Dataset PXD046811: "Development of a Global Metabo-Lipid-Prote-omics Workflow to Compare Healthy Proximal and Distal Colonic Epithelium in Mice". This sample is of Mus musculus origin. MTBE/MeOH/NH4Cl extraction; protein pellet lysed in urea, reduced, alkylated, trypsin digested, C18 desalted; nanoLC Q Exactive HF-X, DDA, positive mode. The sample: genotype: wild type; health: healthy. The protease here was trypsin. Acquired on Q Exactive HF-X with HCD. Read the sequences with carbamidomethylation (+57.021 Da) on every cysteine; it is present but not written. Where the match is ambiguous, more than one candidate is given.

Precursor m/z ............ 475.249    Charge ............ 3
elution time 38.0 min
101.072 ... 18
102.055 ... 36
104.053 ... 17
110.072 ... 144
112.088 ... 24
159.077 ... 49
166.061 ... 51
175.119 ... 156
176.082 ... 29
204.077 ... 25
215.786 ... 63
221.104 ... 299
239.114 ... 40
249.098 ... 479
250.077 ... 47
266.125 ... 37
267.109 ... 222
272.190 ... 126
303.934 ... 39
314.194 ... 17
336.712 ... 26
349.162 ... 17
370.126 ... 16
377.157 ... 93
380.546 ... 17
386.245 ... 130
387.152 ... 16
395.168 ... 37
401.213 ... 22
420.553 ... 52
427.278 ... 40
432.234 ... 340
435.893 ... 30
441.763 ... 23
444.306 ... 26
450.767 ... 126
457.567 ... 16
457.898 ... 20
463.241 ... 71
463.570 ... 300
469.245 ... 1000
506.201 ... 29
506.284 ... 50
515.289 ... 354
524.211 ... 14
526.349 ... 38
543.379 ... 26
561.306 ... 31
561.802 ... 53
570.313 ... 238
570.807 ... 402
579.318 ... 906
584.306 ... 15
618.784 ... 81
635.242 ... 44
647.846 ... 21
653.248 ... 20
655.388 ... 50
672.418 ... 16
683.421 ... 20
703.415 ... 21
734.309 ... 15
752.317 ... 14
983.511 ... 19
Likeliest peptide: EHQEEVEVLRR [very strong, 99%]
Elemental formula: C59H98N20O21
Calculated monoisotopic mass: 1422.7215 Da
Matched intensity: 79%
Neutral mass: 1422.725 Da
Stretches of unproven order: L9-R10
Marked peaks: [(101.072, "immonium Q"), (102.055, "a1"), (110.072, "immonium H"), (112.088, "immonium R-NH3"), (175.119, "y1"), (239.114, "a2"), (249.098, "b2-H2O"), (266.125, "internal HQ"), (267.109, "b2"), (272.190, "y4^2"), (314.194, "y2-NH3"), (336.712, "y5^2"), (377.157, "b3-H2O"), (386.245, "y6^2"), (387.152, "internal QEE"), (395.168, "b3"), (427.278, "y3-NH3"), (432.234, "y10^3"), (441.763, "y7-H2O^2"), (444.306, "y3"), (450.767, "y7^2"), (469.245, "p-H2O^3"), (506.201, "b4-H2O"), (506.284, "y8-H2O^2"), (515.289, "y8^2"), (524.211, "b4"), (526.349, "y4-NH3"), (543.379, "y4"), (570.313, "y9-H2O^2"), (570.807, "y9-NH3^2"), (579.318, "y9^2"), (635.242, "b5-H2O"), (647.846, "y10^2"), (653.248, "b5"), (655.388, "y5-NH3"), (672.418, "y5"), (734.309, "b6-H2O"), (752.317, "b6")]